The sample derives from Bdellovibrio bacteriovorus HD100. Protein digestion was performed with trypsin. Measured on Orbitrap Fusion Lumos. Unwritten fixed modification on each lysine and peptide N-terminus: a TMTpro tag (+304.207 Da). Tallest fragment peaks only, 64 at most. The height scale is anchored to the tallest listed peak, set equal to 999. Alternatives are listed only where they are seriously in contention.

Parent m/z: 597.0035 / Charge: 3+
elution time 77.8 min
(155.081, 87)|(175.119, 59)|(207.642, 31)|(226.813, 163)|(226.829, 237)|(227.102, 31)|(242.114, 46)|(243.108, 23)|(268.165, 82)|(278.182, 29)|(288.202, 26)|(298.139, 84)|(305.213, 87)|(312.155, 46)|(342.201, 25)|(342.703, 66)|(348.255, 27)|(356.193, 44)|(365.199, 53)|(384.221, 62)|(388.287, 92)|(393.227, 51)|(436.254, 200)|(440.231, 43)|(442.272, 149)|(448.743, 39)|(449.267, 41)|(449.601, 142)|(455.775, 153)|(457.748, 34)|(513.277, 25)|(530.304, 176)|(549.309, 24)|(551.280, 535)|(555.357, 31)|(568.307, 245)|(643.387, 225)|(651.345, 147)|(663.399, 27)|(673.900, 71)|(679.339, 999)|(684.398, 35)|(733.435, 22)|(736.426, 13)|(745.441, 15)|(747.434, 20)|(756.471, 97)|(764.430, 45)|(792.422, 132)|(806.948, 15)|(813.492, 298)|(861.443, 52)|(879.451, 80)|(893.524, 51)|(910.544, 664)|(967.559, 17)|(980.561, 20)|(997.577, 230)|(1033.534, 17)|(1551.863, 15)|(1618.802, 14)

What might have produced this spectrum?
MDQISPGLLNQIR
Confidence: 99%
Alternatives: -

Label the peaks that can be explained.
b3 679.339, y8 910.544, b2 551.280, y7 813.492, y9 997.577, y5 643.387, b1 436.254, y4 530.304, y8(2+) 455.775, a3 651.345, b4 792.422, y6 756.471, tag ion 305.213, internal PG 155.081, internal PGL 268.165, b5 879.451, y1 175.119, b5-H2O 861.443, y8-NH3 893.524, internal SPG 242.114, a4 764.430, internal LNQ 356.193, y2 288.202, y4-NH3 513.277, internal NQ 243.108, b7 1033.534

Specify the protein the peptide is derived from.
Uncharacterized protein (Bd2430, Q6MKG3), residues 112 to 124.